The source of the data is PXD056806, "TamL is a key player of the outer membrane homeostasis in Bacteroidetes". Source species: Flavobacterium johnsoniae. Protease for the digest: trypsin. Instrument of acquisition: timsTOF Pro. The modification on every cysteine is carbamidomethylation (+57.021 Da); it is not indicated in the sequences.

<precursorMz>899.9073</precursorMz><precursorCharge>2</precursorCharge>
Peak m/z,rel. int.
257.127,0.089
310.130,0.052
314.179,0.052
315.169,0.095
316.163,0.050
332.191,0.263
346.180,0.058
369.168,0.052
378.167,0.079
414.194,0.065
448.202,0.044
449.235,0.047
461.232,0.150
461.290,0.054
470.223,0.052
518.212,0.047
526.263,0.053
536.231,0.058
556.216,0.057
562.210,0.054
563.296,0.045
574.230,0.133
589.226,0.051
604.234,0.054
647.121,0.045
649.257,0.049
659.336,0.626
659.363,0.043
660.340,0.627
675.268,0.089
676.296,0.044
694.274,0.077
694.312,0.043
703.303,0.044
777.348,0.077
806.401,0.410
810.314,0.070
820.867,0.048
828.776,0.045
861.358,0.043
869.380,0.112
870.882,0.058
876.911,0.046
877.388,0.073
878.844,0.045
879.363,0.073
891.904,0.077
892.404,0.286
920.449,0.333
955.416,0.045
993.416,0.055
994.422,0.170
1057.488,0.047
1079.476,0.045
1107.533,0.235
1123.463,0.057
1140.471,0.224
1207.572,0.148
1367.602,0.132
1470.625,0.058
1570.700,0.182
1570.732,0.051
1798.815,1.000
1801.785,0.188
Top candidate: SAATTCTWNFPTEQGK (99%)
PTMs: only the fixed ones
Calculated mass: 1797.7992 Da
Precursor mass error: +0.5 ppm
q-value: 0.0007
Protein: Elongation factor G (fusA, A0A1M5L9A9)
Location: 63-78
Neutral mass: 1797.800 Da
Peptide ends: one end was not made by the enzyme
Peak labels:
mz,ion
659.336,y6+
806.401,y7+
920.449,y8+
332.191,y3+
1140.471,b10+
461.232,y4+
1207.572,y10+
574.230,b6-H2O+
1367.602,y11+
315.169,y3-NH3+
675.268,b7-H2O+
879.363,b8+
414.194,b5-H2O+
993.416,b9+
562.210,int(CTWN)
314.179,y3-H2O+
820.867,y14++
861.358,b8-H2O+